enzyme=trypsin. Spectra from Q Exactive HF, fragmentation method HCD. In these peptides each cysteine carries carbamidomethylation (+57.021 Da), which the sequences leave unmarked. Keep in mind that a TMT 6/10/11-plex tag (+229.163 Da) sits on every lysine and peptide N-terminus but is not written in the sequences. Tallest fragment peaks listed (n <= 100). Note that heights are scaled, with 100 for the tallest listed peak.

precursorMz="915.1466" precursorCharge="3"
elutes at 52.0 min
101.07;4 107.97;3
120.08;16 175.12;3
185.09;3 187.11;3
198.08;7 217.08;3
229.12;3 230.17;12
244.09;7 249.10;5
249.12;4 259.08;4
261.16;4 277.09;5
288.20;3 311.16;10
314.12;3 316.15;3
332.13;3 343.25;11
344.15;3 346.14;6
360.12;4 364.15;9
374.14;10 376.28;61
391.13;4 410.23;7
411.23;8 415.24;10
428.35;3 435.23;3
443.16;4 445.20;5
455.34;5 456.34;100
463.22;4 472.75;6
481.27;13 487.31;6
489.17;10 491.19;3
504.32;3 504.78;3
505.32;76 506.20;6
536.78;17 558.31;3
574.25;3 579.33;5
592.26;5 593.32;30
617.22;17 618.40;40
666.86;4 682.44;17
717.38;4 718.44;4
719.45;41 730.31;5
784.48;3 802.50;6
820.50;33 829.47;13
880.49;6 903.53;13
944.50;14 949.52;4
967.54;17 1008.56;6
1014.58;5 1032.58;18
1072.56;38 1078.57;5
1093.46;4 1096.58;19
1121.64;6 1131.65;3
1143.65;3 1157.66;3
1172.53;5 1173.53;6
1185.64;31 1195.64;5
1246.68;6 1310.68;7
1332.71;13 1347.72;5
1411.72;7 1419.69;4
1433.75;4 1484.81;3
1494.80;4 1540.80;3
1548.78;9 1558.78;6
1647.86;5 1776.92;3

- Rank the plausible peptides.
  LIPEM[+15.9949]DQIFTDVEM[+15.9949]TTLEK [0.99]

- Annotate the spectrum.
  [(376.28, "y1"), (505.32, "y2"), (618.40, "y3"), (719.45, "y4"), (820.50, "y5"), (967.54, "y6"), (1096.58, "y7"), (1195.64, "y8"), (1310.68, "y9"), (1411.72, "y10"), (1558.78, "y11"), (343.25, "b1"), (456.34, "b2"), (682.44, "b4"), (829.47, "b5"), (944.50, "b6"), (1072.56, "b7"), (1185.64, "b8"), (1332.71, "b9"), (1433.75, "b10"), (1548.78, "b11"), (1647.86, "b12"), (487.31, "y2-H2O"), (802.50, "y5-H2O"), (903.53, "y6-CH4SO"), (949.52, "y6-H2O"), (1032.58, "y7-CH4SO"), (1078.57, "y7-H2O"), (1131.65, "y8-CH4SO"), (1246.68, "y9-CH4SO"), (1347.72, "y10-CH4SO"), (880.49, "b6-CH4SO"), (1008.56, "b7-CH4SO"), (1121.64, "b8-CH4SO"), (428.35, "a2"), (217.08, "int TD"), (229.12, "int VE"), (244.09, "int DQ"), (249.12, "int FT"), (259.08, "int EM[+15.9949]-H2O"), (261.16, "int IF"), (277.09, "int EM[+15.9949]"), (316.15, "int TDV"), (344.15, "int DVE"), (346.14, "int FTD-H2O"), (364.15, "int FTD"), (374.14, "int PEM[+15.9949]"), (391.13, "int M[+15.9949]DQ"), (463.22, "int FTDV"), (489.17, "int PEM[+15.9949]D"), (617.22, "int PEM[+15.9949]DQ"), (730.31, "int PEM[+15.9949]DQI"), (101.07, "imm(Q)"), (120.08, "imm(F)"), (230.17, "cleaved tag")]

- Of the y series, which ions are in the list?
  y1, y2, y3, y4, y5, y6, y7, y8, y9, y10 and y11.

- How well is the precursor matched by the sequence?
  The expected m/z is 915.1444, making the error +2.4 ppm.

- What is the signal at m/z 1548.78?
  mz=1548.78; ion=b11; description=the first 11 residues (LIPEMDQIFTD), charge 1+

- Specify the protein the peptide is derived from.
  Hypoxia up-regulated protein 1 (Hyou1, Q63617), residues 841 to 859.